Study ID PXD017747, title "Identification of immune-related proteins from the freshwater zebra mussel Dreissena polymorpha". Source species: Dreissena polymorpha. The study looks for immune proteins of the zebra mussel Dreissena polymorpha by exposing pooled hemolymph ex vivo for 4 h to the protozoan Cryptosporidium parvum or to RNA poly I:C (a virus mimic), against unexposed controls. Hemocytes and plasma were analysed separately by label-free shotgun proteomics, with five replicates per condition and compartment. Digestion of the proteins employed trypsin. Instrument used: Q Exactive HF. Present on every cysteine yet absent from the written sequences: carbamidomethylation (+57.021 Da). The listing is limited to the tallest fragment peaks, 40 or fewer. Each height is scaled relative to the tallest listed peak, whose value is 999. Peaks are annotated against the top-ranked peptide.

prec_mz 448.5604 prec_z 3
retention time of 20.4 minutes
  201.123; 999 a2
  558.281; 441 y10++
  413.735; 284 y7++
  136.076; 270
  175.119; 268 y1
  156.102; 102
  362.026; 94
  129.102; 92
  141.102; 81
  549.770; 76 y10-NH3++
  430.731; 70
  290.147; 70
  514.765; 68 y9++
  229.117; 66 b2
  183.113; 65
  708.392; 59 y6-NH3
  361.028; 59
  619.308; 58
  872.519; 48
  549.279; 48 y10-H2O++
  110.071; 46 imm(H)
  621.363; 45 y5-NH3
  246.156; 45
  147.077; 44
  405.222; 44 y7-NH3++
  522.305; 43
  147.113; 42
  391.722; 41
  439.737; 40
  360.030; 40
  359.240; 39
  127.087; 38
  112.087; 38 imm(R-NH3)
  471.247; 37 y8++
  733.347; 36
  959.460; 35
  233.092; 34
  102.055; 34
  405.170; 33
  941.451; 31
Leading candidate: DISSDTSGHLRR, probability 90%
PTMs: none; Chemical formula: C53H90N20O21; Monoisotopic mass: 1342.6589 Da; Error: +0.3 ppm; Backbone bonds with an ion: 5 of 11; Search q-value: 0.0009; Source protein: Annexin (DPMN_098065, A0A9D4R6A9); Location: 149-160; Species: Dreissena polymorpha; Residues the ladder does not order: D1-I2, T6-R11